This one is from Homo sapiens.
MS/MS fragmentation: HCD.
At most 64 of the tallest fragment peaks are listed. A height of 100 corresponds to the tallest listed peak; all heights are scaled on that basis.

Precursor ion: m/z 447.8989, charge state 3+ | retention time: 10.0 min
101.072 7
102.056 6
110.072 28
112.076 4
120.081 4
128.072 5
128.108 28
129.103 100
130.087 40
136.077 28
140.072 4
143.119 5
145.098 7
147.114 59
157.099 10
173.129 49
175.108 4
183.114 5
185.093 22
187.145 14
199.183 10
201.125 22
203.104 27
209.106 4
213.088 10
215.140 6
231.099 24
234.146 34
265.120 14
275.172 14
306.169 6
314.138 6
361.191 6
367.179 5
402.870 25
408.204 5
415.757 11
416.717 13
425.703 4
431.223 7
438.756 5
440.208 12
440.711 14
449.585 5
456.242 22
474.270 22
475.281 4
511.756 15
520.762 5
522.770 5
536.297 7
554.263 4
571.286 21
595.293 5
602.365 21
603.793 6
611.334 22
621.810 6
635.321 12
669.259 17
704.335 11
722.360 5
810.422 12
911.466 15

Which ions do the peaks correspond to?
y1 at 147.114, y3 at 275.172, y5 at 474.270, y6 at 611.334, y6++ at 306.169, y8 at 810.422, y9 at 911.466, y9++ at 456.242, y10++ at 520.762, y11++ at 571.286, y12++ at 621.810, b2 at 201.125, y1-H2O at 129.103, y1-NH3 at 130.087, y7-NH3 at 722.360, y10-H2O++ at 511.756, b2-H2O at 183.114, b8-H2O++ at 425.703, b11-NH3++ at 554.263, a2 at 173.129, int AQHA at 408.204, imm Q at 101.072, imm E at 102.056, imm H at 110.072

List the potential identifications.
VTTETAQHAQGAK (prob. 0.99)

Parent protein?
Ferrochelatase, mitochondrial (FECH, P22830), residues 45 to 57.

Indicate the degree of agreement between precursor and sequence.
The theoretical value, m/z 447.8968, yields a relative error of +4.8 ppm.